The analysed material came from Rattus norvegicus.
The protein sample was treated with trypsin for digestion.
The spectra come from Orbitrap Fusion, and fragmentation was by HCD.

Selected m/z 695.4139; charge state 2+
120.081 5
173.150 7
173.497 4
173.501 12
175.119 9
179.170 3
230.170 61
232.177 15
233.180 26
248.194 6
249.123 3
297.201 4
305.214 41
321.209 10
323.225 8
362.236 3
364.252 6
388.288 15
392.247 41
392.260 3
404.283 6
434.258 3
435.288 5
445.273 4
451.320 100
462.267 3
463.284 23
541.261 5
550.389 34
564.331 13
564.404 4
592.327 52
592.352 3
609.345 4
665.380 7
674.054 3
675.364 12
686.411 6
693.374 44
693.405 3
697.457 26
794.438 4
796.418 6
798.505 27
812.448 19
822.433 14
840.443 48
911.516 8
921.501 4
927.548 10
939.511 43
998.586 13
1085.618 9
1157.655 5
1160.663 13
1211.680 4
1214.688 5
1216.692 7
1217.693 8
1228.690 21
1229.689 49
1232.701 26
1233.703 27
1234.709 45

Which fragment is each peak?
y1 (451.320), y2 (550.389), y3 (697.457), y4 (798.505), y5 (927.548), b2 (463.284), b3 (592.327), b4 (693.374), b5 (840.443), b6 (939.511), b2-H2O (445.273), b4-H2O (675.364), b5-H2O (822.433), b6-H2O (921.501), a2 (435.288), a3 (564.331), a4 (665.380), a5 (812.448), a6 (911.516), parent-H2O(2+) (686.411), int. TF (249.123), imm(F) (120.081), whole tag (305.214)

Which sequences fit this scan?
{"[+304.2071]-TGETFVK[+304.2071]": 0.95}

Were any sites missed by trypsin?
No site was missed.

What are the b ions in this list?
b2, b3, b4, b5 and b6.

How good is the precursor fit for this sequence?
Referenced to the computed m/z of 695.4153, the error is -2.0 ppm.